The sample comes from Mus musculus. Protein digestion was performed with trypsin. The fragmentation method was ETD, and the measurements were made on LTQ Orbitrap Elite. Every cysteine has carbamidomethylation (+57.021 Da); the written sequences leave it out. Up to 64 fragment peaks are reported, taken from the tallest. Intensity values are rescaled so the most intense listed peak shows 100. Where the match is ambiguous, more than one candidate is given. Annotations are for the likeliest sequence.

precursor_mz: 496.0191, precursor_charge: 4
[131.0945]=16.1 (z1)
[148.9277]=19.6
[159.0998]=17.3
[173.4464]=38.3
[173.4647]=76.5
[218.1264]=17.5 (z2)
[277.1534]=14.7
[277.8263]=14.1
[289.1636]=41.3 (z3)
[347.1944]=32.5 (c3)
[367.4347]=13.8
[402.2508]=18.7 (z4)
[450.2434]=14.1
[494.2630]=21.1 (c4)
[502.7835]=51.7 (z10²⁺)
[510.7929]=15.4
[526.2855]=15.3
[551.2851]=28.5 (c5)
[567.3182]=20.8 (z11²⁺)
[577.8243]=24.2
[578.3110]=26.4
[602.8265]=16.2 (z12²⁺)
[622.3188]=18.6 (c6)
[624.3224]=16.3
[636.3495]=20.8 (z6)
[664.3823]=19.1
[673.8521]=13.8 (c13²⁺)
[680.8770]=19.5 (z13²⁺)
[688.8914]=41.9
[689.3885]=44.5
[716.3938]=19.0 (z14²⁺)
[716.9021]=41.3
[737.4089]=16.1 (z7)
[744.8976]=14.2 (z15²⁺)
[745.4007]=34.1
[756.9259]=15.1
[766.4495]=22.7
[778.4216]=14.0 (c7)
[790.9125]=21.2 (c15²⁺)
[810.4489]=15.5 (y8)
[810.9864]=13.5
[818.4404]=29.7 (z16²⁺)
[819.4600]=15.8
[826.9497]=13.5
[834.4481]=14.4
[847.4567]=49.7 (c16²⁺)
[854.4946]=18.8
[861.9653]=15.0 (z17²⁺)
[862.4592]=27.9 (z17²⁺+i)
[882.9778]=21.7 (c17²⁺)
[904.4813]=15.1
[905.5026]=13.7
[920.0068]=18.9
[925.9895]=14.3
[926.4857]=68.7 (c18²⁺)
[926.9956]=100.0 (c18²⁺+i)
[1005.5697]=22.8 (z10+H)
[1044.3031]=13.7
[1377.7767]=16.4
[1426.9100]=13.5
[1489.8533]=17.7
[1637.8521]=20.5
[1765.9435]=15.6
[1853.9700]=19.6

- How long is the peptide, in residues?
  19 residues long.

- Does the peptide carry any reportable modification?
  Nope.

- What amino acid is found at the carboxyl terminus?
  Lysine (K)

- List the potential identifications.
  ELSFGARAELPGTHPLASK (99%)